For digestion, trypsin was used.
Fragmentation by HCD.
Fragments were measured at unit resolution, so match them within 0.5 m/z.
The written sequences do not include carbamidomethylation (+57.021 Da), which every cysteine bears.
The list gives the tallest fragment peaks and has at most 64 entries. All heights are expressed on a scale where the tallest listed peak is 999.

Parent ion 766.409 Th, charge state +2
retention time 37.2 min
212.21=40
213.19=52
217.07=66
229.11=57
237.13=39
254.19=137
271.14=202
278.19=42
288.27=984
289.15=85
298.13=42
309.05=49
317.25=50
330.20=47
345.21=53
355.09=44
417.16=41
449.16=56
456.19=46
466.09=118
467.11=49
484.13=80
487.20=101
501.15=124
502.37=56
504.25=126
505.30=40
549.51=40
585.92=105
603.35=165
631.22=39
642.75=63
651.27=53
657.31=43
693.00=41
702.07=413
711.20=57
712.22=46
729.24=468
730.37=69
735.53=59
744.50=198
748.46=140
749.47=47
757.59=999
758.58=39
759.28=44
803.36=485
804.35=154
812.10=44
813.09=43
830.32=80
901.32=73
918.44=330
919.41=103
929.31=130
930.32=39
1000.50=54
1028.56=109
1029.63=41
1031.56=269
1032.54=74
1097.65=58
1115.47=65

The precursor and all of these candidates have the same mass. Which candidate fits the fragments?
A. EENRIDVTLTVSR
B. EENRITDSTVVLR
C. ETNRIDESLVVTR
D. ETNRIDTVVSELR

Candidate D. The matched b and y ions number 5 for A, 4 for B, 8 for C and 16 for D.

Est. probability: 0.99
Marked peaks: 271.14: y2-NH3, 288.27: y2, 345.21: b3, 417.16: y3, 484.13: b4-NH3, 487.20: y4-NH3, 501.15: b4, 504.25: y4, 505.30: y4 M+1, 603.35: y5, 651.27: y11++, 702.07: y12++, 711.20: b6-H2O, 729.24: b6, 730.37: b6 M+1, 757.59: parent-H2O++, 803.36: y7, 804.35: y7 M+1, 830.32: b7, 918.44: y8, 919.41: y8 M+1, 929.31: b8, 930.32: b8 M+1, 1000.50: a9, 1028.56: b9, 1029.63: b9 M+1, 1031.56: y9, 1032.54: y9 M+1, 1115.47: b10